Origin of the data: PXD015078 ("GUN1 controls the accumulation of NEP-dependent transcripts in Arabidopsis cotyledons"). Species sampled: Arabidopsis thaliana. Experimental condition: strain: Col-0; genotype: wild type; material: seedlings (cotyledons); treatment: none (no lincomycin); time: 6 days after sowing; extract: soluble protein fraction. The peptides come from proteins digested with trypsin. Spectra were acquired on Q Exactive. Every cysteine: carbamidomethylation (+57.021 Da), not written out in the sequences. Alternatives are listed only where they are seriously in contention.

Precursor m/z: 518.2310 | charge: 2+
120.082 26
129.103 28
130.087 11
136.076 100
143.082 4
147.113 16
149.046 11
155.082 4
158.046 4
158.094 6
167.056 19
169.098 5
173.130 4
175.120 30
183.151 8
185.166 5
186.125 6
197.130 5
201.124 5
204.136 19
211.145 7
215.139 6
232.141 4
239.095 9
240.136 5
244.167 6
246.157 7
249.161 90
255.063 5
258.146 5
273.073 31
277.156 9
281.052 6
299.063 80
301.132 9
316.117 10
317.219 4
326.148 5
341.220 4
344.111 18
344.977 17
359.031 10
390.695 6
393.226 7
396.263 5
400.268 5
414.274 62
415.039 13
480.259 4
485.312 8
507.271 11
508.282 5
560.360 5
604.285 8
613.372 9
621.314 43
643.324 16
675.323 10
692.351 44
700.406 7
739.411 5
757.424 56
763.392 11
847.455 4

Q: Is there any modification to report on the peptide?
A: Yes. Reportable: formylation on the N-terminus.

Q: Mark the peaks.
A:
  175.120 y1
  246.157 y2
  393.226 y3
  507.271 y4
  621.314 y5
  692.351 y6
  763.392 y7
  158.046 b1
  273.073 b2
  344.111 b3
  158.094 y1-NH3
  604.285 y5-NH3
  675.323 y6-NH3
  255.063 b2-H2O
  316.117 a3
  120.082 immonium F

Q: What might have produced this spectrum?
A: [+27.9949]-EDAANNFAR
Chance of being right: 85%
Competing matches: something unlisted (15%)

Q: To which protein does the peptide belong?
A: Tubulin alpha-2 chain (TUBA2, B9DGT7), residues 97 to 105; the same sequence is also encoded elsewhere (other genes: 7).

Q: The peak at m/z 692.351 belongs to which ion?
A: m/z 692.351: y6, the last 6 residues (ANNFAR), charge 1+.